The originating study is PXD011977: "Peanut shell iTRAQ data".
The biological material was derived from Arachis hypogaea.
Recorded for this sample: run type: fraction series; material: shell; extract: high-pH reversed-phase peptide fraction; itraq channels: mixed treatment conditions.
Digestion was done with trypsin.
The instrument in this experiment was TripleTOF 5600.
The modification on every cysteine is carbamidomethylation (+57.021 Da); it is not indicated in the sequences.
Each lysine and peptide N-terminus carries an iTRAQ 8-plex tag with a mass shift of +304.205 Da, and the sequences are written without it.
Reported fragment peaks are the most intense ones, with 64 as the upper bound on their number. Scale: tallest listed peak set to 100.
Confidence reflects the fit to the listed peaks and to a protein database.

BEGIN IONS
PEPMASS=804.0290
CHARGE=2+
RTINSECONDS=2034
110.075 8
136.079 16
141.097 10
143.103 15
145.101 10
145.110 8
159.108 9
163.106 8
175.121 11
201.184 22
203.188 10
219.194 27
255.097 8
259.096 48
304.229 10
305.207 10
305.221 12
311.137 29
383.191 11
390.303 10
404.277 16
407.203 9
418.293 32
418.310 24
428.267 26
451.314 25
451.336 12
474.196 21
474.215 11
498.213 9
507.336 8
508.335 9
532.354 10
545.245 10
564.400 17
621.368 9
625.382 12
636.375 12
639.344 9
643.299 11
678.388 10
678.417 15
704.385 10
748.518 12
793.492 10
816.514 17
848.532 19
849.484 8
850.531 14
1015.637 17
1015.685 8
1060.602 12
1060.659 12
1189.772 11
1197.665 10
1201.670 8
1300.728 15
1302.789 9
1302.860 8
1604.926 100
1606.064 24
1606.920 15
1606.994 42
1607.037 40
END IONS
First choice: ILAVDLNIK (probable, 90%)
Mass error: +9.7 ppm
Neutral mass: 1606.043 Da
Peak assignments:
390.303  a1
418.293  b1
451.314  y1
564.400  y2
816.514  b5
1607.037  parent